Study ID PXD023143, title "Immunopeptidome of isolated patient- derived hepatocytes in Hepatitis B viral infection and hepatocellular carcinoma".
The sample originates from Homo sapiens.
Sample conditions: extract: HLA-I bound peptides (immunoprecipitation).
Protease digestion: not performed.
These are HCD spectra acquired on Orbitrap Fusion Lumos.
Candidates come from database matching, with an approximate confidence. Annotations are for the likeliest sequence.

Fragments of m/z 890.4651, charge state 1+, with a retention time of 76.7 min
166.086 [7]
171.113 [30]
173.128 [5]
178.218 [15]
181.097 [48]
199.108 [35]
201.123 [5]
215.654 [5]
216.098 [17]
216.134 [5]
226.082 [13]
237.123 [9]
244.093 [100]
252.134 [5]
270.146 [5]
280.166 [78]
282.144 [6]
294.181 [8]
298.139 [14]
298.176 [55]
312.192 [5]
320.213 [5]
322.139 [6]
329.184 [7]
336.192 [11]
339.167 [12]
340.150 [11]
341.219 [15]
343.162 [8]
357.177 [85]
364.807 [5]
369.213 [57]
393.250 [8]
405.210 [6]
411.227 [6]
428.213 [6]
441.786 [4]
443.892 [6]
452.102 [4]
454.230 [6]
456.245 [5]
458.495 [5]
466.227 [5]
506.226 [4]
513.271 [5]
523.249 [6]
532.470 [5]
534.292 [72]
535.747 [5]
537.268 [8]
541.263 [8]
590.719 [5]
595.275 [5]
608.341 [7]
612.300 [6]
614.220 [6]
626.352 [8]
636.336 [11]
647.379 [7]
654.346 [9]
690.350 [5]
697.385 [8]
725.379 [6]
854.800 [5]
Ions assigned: 166.09 y1, 237.12 y2, 336.19 y3, 534.29 y5, 647.38 y6, 244.09 b2, 357.18 b3, 454.23 b4, 654.35 b6, 725.38 b7, 537.27 b5-18, 636.34 b6-18, 216.10 a2, 329.18 a3, 626.35 a6, 697.39 a7, 280.17 int PTV-18, 294.18 int LPT-18, 298.18 int PTV, 312.19 int LPT, 369.21 int PTVA
Proposed peptides:
1. NELPTVAF (99%)
Modifications: none
Monoisotopic mass: 889.4545 Da
Cleavages seen: 6 of 7
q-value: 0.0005
Species: Homo sapiens
Measured neutral mass: 889.458 Da